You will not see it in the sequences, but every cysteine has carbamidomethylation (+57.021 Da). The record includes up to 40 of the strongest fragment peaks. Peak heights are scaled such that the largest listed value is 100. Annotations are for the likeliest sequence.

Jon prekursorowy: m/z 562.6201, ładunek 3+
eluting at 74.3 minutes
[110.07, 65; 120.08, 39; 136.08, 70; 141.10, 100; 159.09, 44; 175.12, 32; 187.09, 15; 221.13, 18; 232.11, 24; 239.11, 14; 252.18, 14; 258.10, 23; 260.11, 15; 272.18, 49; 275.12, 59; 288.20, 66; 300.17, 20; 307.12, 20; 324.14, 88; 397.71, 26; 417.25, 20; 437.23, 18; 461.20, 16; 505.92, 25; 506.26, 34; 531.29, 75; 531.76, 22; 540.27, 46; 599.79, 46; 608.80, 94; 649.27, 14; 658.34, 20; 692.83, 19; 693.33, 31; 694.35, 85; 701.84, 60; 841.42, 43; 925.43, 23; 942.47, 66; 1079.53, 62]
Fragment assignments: 175.12 is y1 +R; 288.20 is y2 +L; 417.25 is y3 +E; 531.29 is y4 +N; 694.35 is y5 +Y; 841.42 is y6 +F; 942.47 is y7 +T; 1079.53 is y8 +H; 540.27 is y8^2; 608.80 is y9^2 +H; 701.84 is y10^2 +W; 505.92 is y11^3 +I; 925.43 is y7-NH3; 599.79 is y9-H2O^2; 692.83 is y10-H2O^2; 693.33 is y10-NH3^2; 239.11 is HT internal; 272.18 is IW-CO internal; 275.12 is HH internal; 300.17 is IW internal; 324.14 is WH internal; 437.23 is IWH internal; 461.20 is WHH internal; 110.07 is immonium H; 120.08 is immonium F; 136.08 is immonium Y; 159.09 is immonium W; 506.26 is y11^3 M+1
Peptide: [Acetyl]-KIWHHTFYNELR
Confidence in the match: strong, 90%
Modified residues: acetylation on the N-terminus; Chemical formula: C80H112N22O19; Precursor mass error: -5.3 ppm; Matched intensity: 81%; Bond coverage: 11 of 11; Precursor neutral mass: 1684.838 Da; Residues the ladder does not order: none

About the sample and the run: In terms of species, the sample is from Homo sapiens. Recorded for this sample: material: formalin-fixed paraffin-embedded tumor tissue; clinical group: diffuse large B-cell lymphoma; mixed: patient tumor and super-SILAC cell line standard; extract: tryptic peptides, strong anion exchange fractionation. For these spectra the fragmentation method was HCD.